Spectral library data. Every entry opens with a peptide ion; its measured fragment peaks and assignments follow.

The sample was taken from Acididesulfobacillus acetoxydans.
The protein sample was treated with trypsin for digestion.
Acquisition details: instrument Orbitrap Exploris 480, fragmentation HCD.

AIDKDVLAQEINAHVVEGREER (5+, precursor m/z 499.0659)
101.071 41 imm(Q)
104.054 33
110.072 18 imm(H)
120.082 98
129.103 59
136.077 27
147.114 19
157.135 93 a2
159.094 19
175.120 18 y1
185.130 38 b2
187.145 14
200.104 14
203.123 16
215.141 19
233.166 14
246.156 14
249.161 22
262.120 39
304.166 16 y2
313.189 47 internal LAQ
323.670 14 y5++
398.740 44
407.745 15
426.272 16
460.255 91
477.234 23
487.257 17 y8++
488.248 23
489.245 33
507.263 30
513.270 14 y13+++
516.326 38
522.272 14
535.319 14
543.288 22 b5
544.277 15
549.944 57
550.278 68
555.791 31 y9++
561.254 17
568.284 15
573.340 84
591.309 25 y10++
593.332 16
605.834 16
606.323 15
611.306 20
615.399 17
624.303 100
626.831 28
642.349 65 b6
645.323 14
648.329 62 y11++
675.320 16
686.424 90
691.383 33 b13++
695.355 24
704.869 38 y12++
737.385 60
754.358 17
769.393 53 y13++
814.482 66
823.422 28
Assignment confidence: very strong

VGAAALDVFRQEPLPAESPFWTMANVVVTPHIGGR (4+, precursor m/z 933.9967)
104.054 12 imm(M)
130.636 9
157.099 27 b2
159.094 16 imm(W)
169.099 19 internal PA
183.151 8
200.105 12 internal GAA
228.136 27 b3
271.143 24 internal GAAA
271.177 12
289.163 15 y3
298.138 10
299.177 12
315.754 9
318.687 12 y6++
342.214 18 a5
357.174 12
370.214 23 b5
385.173 18 internal PAES
438.280 9
444.414 9
483.294 14 b6
492.461 10
564.817 12 b11++
598.327 13 b7
628.323 15
629.328 32 b12++
629.841 23
630.340 28
631.357 20
636.359 100 y6
677.862 40 b13++
726.391 14 y14++
737.409 66 y7
756.058 23 y21+++
815.374 13
817.451 10
819.423 17 y15++
836.480 78 y8
923.484 10
929.514 13
930.532 14
936.570 52
937.544 18
941.503 20 y17++
959.500 11
985.502 30
1034.615 22 y10
1084.570 11
1099.609 11
1133.597 45 y21++
1134.078 74
1148.652 31 y11
1169.613 16
1219.698 25 y12
1233.549 13
1239.105 13
1257.658 39 b12
1350.733 14 y13
1439.834 13
1451.777 22 y14
1467.802 64 b14
1632.779 12
2726.048 12
Assignment confidence: very strong